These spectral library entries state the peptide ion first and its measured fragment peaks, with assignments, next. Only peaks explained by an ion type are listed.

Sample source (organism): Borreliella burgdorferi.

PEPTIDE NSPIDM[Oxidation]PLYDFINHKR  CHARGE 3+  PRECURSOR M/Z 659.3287
110.071 [21] "imm H"
120.081 [46] "imm F"
136.076 [26] "imm Y"
174.087 [57] "a2"
175.119 [35] "y1"
183.149 [80] "internal PI-CO"
202.082 [23] "b2"
211.144 [31] "internal PI"
263.070 [12] "internal DM[Oxidation]"
326.172 [36] "internal PID"
407.739 [11] "y6^2+"
440.274 [19] "y3"
473.208 [36] "internal PIDM[Oxidation]"
489.238 [15] "internal PLYD"
554.317 [46] "y4"
592.306 [16] "y14^3+"
592.640 [22] "y14^3+ isotope"
651.853 [49] "y10^2+"
667.402 [26] "y5"
750.884 [14] "y12-CH4SO^2+"
751.385 [23] "y12-CH4SO^2+ isotope"
782.884 [24] "y12^2+"
814.470 [53] "y6"
929.498 [65] "y7"
1092.561 [81] "y8"
1205.640 [20] "y9"
1285.681 [12] "y10-NH3"
1302.696 [100] "y10"
Match confidence: almost certain, 99%